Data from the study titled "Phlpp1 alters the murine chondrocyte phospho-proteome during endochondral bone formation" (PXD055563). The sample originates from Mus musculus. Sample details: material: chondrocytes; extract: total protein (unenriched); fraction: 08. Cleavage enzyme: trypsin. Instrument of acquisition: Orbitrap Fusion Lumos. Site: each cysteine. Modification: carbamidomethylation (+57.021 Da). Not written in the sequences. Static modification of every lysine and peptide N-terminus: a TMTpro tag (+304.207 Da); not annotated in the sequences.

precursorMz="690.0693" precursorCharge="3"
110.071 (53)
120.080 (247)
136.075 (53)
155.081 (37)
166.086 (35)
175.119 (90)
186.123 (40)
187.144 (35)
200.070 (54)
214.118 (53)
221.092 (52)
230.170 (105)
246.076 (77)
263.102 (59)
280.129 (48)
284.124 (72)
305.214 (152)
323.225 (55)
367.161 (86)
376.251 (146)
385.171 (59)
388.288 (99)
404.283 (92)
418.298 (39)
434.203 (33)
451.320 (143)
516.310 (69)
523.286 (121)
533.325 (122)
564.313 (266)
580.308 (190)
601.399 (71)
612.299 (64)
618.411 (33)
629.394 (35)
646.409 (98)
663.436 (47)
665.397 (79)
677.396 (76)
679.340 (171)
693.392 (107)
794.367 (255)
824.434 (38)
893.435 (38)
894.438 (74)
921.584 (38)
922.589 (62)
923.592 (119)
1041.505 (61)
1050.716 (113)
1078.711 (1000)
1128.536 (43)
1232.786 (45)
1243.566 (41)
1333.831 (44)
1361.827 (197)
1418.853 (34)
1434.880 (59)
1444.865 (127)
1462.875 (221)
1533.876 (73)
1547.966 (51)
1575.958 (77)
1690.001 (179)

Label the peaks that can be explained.
166.09  y1 +F
280.13  y2 +N
893.44  y8
404.28  b1 +V
533.33  b2 +E
646.41  b3 +L
1078.71  b4 +K
1232.79  b6 +PG
1361.83  b7 +E
1462.88  b8 +T
1575.96  b9 +L
1690.00  b10 +N
263.10  y2-NH3
1444.87  b8-H2O
618.41  a3
1050.72  a4
1333.83  a7
1434.88  a8
1547.97  a9
155.08  int PG
186.12  int NV-CO
214.12  int NV
284.12  int PGE
385.17  int PGET
612.30  int PGETLN
120.08  F immonium
305.21  whole tag

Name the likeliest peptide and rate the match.
* VELKPGETLNVNF [almost certain, 99%]

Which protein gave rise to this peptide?
Complement C3 (C3, Q2UVX4, Bos taurus), residues 461 to 473.

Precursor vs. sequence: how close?
Calculation gives m/z 690.0693, hence an error of 0.0 ppm.